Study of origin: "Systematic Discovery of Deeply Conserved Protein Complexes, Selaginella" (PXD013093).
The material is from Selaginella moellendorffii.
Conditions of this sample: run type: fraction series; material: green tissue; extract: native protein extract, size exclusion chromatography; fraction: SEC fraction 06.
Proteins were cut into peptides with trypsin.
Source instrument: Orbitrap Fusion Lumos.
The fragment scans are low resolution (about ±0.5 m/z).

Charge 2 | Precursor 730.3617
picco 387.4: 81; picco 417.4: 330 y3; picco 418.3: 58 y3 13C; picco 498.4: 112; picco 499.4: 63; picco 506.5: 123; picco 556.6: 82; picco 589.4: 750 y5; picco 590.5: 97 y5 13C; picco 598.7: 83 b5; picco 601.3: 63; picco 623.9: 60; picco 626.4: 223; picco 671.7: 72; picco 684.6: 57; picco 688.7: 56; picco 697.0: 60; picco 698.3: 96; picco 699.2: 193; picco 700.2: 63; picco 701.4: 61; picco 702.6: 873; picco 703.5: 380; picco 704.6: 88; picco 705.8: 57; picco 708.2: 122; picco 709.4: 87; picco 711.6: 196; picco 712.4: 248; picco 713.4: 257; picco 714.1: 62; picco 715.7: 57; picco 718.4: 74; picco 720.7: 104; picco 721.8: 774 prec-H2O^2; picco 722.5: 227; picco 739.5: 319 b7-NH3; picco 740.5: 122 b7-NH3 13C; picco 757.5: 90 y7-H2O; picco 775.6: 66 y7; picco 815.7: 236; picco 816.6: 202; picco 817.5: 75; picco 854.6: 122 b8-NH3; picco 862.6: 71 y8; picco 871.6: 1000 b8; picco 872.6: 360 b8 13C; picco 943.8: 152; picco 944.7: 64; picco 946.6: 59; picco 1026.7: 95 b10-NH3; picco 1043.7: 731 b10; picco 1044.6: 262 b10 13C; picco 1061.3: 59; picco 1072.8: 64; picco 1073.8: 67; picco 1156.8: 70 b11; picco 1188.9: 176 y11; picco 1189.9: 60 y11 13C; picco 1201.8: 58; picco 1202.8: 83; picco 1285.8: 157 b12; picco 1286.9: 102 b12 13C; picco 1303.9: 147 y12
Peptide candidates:
* RDLVNSADGDLER (99%)
Molecular formula: C58H98N20O24 | Precursor error: +1.8 ppm | Bonds covered: 8 of 12 | Neutral mass: 1458.709 Da